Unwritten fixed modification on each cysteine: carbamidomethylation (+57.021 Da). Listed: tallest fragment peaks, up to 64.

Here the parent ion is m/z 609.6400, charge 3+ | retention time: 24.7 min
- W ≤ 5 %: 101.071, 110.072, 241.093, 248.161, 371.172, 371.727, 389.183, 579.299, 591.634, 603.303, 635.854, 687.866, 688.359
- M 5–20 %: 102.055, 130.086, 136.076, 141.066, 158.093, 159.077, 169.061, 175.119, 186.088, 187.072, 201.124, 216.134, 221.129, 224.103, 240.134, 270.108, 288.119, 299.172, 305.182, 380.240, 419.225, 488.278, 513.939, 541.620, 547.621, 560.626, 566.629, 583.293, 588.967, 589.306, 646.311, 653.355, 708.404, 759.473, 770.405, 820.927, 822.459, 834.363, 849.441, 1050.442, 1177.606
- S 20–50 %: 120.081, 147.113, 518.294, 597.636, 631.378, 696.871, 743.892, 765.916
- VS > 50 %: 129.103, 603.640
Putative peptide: EGTFSKSDSEKIVNGTK (high)
Species: Homo sapiens | Precursor neutral mass: 1825.898 Da | Residues whose order the peaks leave open: S7-D8, S9-E10
Assignments: 147.11 y1 | 248.16 y2 | 305.18 y3 | 419.23 y4 | 518.29 y5 | 631.38 y6 | 759.47 y7 | 380.24 y7^2+ | 488.28 y9^2+ | 1177.61 y11 | 589.31 y11^2+ | 653.36 y12^2+ | 696.87 y13^2+ | 770.41 y14^2+ | 513.94 y14^3+ | 820.93 y15^2+ | 547.62 y15^3+ | 849.44 y16^2+ | 566.63 y16^3+ | 187.07 b2 | 288.12 b3 | 129.10 y1-H2O | 130.09 y1-NH3 | 371.73 y7-NH3^2+ | 687.87 y13-H2O^2+ | 688.36 y13-NH3^2+ | 169.06 b2-H2O | 270.11 b3-H2O | 834.36 b8-H2O | 1050.44 b10-H2O | 646.31 b12-H2O^2+ | 102.06 a1 | 159.08 a2 | 603.64 precursor-H2O^3+ | 216.13 int(SK) | 120.08 imm(F)

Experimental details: Sample: Homo sapiens. Proteins were cut into peptides with trypsin. Fragmentation: HCD.